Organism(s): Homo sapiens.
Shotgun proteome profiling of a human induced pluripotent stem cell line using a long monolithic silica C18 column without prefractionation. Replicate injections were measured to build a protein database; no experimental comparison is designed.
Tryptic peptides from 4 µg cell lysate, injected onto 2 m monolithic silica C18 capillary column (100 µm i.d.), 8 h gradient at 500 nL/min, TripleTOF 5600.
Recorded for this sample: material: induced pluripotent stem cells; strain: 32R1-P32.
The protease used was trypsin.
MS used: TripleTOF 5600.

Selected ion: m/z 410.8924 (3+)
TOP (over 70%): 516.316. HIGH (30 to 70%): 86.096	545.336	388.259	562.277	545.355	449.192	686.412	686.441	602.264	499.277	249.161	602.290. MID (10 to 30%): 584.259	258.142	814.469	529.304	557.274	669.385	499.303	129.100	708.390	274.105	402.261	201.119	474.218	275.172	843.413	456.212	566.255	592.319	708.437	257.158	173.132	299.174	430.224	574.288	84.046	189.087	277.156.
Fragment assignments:
immonium L/I 86.096
y2-H2O 257.158
y2-NH3 258.142
y2 275.172
y3 388.259
b5-H2O 456.212
b5 474.218
y4 516.316
b7-H2O 584.259
y6-NH3 669.385
y6 686.412
y8 814.469
b9 843.413
Leading candidate: VTSEGAGLQLQK
Est. probability: 0.99
Modifications: none; Chemical formula: C52H91N15O19; Calculated mass: 1229.6616 Da; Error: -5.0 ppm; Intensity explained: 39%; Bonds covered: 6 of 11; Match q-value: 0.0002; From protein: Lysosomal alpha-glucosidase (GAA, P10253); Residues: 892-903; Protein's organism: Homo sapiens; Residues the ladder does not order: V1-E4, G7-L8, Q11-K12